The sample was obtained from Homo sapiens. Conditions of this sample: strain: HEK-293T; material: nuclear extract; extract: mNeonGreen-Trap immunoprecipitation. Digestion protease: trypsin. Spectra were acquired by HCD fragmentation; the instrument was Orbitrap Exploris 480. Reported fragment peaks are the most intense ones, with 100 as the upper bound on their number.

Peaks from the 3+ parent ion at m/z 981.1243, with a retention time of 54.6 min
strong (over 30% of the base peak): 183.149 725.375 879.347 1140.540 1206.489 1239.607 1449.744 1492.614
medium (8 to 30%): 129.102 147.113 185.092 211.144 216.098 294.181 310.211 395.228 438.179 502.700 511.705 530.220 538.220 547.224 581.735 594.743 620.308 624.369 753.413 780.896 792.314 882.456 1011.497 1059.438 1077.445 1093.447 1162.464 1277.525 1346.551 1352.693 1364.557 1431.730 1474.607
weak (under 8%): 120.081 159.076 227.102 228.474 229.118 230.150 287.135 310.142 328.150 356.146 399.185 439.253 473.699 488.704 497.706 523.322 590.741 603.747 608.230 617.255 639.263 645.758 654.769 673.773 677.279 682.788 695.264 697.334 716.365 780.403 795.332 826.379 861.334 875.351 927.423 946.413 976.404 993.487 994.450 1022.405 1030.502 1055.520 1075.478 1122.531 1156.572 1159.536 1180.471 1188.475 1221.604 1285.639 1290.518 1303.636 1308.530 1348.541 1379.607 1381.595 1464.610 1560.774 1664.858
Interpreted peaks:
120.081 → Imm-F
129.102 → y1-H2O
147.113 → y1
159.076 → int. AS
183.149 → int. PI-CO
185.092 → b2
211.144 → int. PI
216.098 → int. SQ
227.102 → int. PE
229.118 → int. VE
230.150 → int. TK
287.135 → int. ASQ
294.181 → y2
310.142 → int. PTE-H2O
310.211 → int. PIV
328.150 → int. PTE
356.146 → int. PEE
395.228 → y3
399.185 → int. PTEA
439.253 → int. PIVE
488.704 → b9 2+
523.322 → y4
530.220 → b10-H2O 2+
594.743 → b11-H2O 2+
603.747 → b11 2+
608.230 → int. PEEHD
620.308 → y10 2+
624.369 → y5
639.263 → b12 2+
673.773 → b13-H2O 2+
682.788 → b13 2+
695.264 → int. PEEHDS
697.334 → int. PIVEEE
716.365 → y12-H2O 2+
725.375 → y12 2+
753.413 → y6
780.403 → y13-H2O 2+
780.896 → y13-NH3 2+
792.314 → b7
795.332 → b15 2+
861.334 → b8-H2O
879.347 → b8
882.456 → y7
976.404 → b9
993.487 → y8-H2O
1011.497 → y8
1059.438 → b10-H2O
1077.445 → b10
1122.531 → y9-H2O
1140.540 → y9
1188.475 → b11-H2O
1206.489 → b11
1221.604 → y10-H2O
1239.607 → y10
1277.525 → b12
1346.551 → b13-H2O
1352.693 → y11
1364.557 → b13
1431.730 → y12-H2O
1449.744 → y12
1474.607 → b14-H2O
1492.614 → b14
1560.774 → y13-NH3
Top hit: (+42.01)-AAPEEHDSPTEASQPIVEEEETKTFK
ID confidence: 99%
PTMs: acetylation on the N-terminus | Precursor mass error: -0.1 ppm | Protein: Probable ATP-dependent RNA helicase DDX47 (DDX47, Q9H0S4) | Position in protein: 2-27 | Species: Homo sapiens | Measured neutral mass: 2940.351 Da | Order not fixed by the main ion series: A1-A2, P3-D7